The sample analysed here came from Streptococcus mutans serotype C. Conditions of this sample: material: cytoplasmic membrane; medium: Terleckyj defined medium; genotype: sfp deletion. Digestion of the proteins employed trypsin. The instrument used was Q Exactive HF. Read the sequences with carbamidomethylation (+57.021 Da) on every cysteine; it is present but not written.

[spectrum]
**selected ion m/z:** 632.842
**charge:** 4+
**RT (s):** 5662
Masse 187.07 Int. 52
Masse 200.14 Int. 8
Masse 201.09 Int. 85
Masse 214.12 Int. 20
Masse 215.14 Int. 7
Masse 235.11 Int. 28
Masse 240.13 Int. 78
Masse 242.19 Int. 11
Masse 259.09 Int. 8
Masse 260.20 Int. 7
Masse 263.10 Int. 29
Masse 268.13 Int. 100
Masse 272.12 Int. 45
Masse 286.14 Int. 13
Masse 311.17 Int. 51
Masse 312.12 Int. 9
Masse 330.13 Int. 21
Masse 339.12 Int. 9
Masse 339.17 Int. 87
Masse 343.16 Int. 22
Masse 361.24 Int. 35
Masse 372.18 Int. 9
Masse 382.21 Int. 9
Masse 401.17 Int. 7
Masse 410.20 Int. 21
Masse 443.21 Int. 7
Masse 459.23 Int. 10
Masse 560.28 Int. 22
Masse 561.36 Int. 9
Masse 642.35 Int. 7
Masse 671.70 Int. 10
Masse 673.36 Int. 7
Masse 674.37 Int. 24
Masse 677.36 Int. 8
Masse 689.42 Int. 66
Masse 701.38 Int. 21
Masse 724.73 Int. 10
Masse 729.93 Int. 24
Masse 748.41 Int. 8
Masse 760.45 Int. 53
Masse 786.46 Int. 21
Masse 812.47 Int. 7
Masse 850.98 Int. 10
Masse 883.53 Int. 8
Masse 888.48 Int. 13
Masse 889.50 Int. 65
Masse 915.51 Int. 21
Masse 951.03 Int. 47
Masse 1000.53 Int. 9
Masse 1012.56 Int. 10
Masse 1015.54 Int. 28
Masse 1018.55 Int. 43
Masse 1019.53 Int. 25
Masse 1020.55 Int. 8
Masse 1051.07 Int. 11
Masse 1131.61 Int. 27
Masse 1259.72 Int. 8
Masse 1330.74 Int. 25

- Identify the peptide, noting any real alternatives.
  EGVAAAEAEELKAKLEEAGATVTLK (confidence 0.99)

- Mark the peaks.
  260.20 = y2+, 361.24 = y3+, 561.36 = y5+, 689.42 = y7+, 760.45 = y8+, 889.50 = y9+, 1018.55 = y10+, 1131.61 = y11+, 1259.72 = y12+, 1330.74 = y13+, 729.93 = y14++, 786.46 = y15++, 850.98 = y16++, 915.51 = y17++, 951.03 = y18++, 1015.54 = y19++, 677.36 = y19+++, 1051.07 = y20++, 724.73 = y21+++, 748.41 = y22+++, 187.07 = b2+, 286.14 = b3+, 242.19 = y2-H2O+, 1000.53 = y10-H2O+, 268.13 = b3-H2O+, 339.17 = b4-H2O+, 410.20 = b5-H2O+, 200.14 = int KA, 201.09 = int AE, 214.12 = int AAA, 215.14 = int TL, 259.09 = int EE, 272.12 = int AAE, 330.13 = int EAE, 343.16 = int AAAE, 372.18 = int EEL, 401.17 = int AEAE, 443.21 = int AEEL

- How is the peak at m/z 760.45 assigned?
  m/z 760.45: y8+, the last 8 residues (AGATVTLK), charge 1+.

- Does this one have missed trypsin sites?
  Uncut after K12 and K14; total 2.